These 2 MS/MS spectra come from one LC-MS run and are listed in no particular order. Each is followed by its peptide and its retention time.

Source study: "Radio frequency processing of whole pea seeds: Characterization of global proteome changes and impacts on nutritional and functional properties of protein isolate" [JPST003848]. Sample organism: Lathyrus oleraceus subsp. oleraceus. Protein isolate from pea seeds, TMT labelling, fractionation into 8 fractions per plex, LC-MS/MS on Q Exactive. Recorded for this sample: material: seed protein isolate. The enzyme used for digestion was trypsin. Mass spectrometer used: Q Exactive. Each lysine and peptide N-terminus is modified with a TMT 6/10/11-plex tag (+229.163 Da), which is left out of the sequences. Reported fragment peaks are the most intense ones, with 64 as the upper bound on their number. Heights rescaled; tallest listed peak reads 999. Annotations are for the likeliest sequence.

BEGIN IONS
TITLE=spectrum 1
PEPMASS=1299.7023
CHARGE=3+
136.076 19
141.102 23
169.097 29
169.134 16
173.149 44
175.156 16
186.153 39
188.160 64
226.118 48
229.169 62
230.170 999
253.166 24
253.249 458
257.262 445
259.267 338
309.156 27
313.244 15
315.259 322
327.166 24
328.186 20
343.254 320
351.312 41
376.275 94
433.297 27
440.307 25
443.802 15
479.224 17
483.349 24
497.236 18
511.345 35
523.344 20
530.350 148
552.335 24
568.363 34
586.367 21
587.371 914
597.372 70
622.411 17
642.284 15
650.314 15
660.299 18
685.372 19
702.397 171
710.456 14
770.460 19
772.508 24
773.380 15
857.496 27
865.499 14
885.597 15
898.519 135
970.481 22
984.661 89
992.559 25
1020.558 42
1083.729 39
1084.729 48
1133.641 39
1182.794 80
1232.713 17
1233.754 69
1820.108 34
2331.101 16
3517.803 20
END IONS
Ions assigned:
376.275  y1
433.297  y2
530.350  y3
587.371  y4
702.397  y5
898.519  y7
1820.108  y15
343.254  b1
440.307  b2
511.345  b3
568.363  b4
770.460  b6
857.496  b7
1020.558  b8
1133.641  b9
1232.713  b10
685.372  y5-NH3
315.259  a1
483.349  a3
992.559  a8
141.102  int(PA-CO)
169.097  int(PA)
226.118  int(PAG)
327.166  int(PAGT)
328.186  int(LVD)
136.076  Imm-Y
230.170  cleaved tag
Best candidate: LPAGTTSYLVNQDDEEDLRLVDLVIPVN[Deamidated]GPGK (confident)
RT (min): 91.3

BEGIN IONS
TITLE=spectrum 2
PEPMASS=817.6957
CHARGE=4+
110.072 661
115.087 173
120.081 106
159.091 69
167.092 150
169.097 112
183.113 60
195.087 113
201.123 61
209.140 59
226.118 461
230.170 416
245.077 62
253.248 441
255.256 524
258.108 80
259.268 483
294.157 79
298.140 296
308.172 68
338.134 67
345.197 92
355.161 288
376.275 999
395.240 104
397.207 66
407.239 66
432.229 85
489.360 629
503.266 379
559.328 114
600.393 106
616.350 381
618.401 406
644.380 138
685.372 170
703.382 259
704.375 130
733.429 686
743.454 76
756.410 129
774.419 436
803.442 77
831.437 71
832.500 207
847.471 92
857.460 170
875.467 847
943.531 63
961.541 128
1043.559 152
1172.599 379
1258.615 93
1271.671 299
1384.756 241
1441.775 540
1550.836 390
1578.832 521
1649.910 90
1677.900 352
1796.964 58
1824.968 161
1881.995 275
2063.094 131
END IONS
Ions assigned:
376.275  y1
489.360  y2
618.401  y3
733.429  y4
832.500  y5
961.541  y6
345.197  b1
432.229  b2
503.266  b3
616.350  b4
703.382  b5
774.419  b6
875.467  b7
1043.559  b9
1172.599  b10
1271.671  b11
1384.756  b12
1441.775  b13
1578.832  b14
1677.900  b15
1824.968  b16
1881.995  b17
600.393  y3-H2O
943.531  y6-H2O
685.372  b5-H2O
756.410  b6-H2O
857.460  b7-H2O
847.471  a7
1550.836  a14
1649.910  a15
1796.964  a16
167.092  int(GH-CO)
169.097  int(PA)
183.113  int(IS-H2O)
195.087  int(GH)
201.123  int(IS)
226.118  int(PQ)
245.077  int(N[Deamidated]E)
258.108  int(QE)
294.157  int(GHV)
298.140  int(PAE)
308.172  int(LGH)
355.161  int(PQE)
397.207  int(PAEV)
407.239  int(VLGH)
110.072  Imm-H
120.081  Imm-F
230.170  cleaved tag
Best candidate: DSAISATPAEVLGHVFGLSPQEVN[Deamidated]ELK (confident)
RT (min): 88.7